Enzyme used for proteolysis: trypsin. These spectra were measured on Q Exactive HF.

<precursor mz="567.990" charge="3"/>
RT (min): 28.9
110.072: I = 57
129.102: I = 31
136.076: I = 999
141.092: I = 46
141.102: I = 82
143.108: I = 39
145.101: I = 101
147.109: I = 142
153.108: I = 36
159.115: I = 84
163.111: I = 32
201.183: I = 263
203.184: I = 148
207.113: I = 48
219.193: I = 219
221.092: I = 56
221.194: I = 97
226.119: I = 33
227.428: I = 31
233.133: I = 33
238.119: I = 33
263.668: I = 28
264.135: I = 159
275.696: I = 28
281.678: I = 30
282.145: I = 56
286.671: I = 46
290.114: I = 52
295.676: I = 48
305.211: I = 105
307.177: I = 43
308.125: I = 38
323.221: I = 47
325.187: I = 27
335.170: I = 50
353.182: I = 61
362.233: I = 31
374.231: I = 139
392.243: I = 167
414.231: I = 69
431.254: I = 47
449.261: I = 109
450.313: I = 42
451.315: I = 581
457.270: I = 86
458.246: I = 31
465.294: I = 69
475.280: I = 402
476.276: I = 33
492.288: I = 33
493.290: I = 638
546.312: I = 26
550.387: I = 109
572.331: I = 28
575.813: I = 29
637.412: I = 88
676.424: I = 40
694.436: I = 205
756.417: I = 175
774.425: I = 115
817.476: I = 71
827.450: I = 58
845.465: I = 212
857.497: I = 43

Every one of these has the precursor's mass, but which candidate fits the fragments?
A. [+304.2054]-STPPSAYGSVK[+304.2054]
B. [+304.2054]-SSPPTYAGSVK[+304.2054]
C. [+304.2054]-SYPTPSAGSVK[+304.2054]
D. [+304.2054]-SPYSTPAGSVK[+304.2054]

Select A ([+304.2054]-STPPSAYGSVK[+304.2054]). Matched fragment ions of the b and y series: 10 for A, 7 for B, 7 for C and 6 for D.

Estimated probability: 99%
Fragment matches:
  136.076 Y immonium
  493.290 b2
  451.315 y1
  475.280 b2-H2O
  845.465 b6
  694.436 y4
  756.417 b5-H2O
  392.243 b1
  264.135 internal PPS-H2O
  774.425 b5
  550.387 y2
  305.211 cleaved tag
  637.412 y3
  465.294 a2
  353.182 internal PPSA
  827.450 b6-H2O
  221.092 internal YG
  282.145 internal PPS
  290.114 internal YGS-H2O
  857.497 y5
  676.424 y4-H2O
  308.125 internal YGS
  572.331 b3-H2O
  275.696 y2 2+